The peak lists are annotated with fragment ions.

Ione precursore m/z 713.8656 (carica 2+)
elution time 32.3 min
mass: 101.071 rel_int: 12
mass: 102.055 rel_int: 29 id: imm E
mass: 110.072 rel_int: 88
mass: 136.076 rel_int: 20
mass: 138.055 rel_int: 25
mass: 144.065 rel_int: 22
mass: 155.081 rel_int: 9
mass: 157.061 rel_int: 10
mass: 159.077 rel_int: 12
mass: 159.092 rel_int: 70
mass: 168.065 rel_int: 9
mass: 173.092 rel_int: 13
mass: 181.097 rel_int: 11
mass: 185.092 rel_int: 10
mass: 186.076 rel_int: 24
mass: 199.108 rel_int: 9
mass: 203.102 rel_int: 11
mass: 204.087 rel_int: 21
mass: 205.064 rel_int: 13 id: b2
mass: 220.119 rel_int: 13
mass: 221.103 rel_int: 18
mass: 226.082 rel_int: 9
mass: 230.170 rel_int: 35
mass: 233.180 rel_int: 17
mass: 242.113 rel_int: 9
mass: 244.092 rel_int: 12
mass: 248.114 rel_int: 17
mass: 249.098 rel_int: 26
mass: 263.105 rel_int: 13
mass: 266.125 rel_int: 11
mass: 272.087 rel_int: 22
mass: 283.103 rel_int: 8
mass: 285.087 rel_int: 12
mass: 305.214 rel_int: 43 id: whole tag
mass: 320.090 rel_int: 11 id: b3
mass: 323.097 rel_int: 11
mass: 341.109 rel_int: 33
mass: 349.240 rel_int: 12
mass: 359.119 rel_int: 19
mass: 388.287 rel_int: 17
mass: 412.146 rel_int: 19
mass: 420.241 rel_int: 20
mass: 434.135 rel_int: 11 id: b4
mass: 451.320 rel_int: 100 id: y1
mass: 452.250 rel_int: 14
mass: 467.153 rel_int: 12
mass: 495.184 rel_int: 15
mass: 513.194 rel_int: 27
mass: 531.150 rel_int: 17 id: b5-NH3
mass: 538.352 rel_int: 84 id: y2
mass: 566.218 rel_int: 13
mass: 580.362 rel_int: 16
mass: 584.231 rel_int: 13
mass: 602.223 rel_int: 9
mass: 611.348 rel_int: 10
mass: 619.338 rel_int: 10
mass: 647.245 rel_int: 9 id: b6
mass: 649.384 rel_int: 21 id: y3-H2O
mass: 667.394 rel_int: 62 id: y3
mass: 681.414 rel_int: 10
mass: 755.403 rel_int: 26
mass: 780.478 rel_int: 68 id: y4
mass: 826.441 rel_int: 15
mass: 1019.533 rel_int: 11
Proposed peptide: M[+15.9949]GDNNVIESK[+304.2071] (prob. 90%)
Modified residues: oxidation on M1 and a TMTpro tag on K10
Precursor mass error: +5.1 ppm
Bond coverage: 7 of 9
Protein's organism: Homo sapiens
Stretches of unproven order: M1-G2, N5-V6

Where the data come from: Organism(s): Homo sapiens. Sample details: strain: PC3; fraction: 17. Proteins were proteolysed with trypsin. These are HCD spectra acquired on Q Exactive.